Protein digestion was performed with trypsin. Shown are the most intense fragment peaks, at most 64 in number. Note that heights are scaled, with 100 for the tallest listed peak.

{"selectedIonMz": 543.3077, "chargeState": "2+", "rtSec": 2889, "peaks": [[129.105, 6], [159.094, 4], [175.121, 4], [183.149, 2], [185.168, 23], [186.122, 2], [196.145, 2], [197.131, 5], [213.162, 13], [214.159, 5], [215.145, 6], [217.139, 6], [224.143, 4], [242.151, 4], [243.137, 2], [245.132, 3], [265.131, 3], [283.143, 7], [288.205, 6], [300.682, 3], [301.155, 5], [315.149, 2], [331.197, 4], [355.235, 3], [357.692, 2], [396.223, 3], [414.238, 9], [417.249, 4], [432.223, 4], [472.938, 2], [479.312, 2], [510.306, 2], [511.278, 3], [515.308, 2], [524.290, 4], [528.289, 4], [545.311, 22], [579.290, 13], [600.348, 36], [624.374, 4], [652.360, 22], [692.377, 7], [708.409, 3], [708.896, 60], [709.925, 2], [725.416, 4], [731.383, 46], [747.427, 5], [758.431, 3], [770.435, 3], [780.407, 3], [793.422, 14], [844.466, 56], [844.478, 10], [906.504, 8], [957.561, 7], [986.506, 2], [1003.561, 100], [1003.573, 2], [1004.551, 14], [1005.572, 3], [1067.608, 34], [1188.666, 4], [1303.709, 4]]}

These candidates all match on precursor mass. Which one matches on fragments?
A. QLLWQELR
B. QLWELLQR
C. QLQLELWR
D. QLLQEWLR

Answer: A (QLLWQELR).

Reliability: 99%
Peak assignments: 175.121: y1+ +R | 288.205: y2+ +L | 417.249: y3+ +E | 545.311: y4+ +Q | 731.383: y5+ +W | 844.466: y6+ +L | 957.561: y7+ +L | 242.151: b2+ +QL | 355.235: b3+ +L | 528.289: y4-NH3+ | 224.143: b2-H2O+ | 524.290: b4-NH3+ | 652.360: b5-NH3+ | 780.407: b6-H2O+ | 214.159: a2+ | 159.094: imm(W)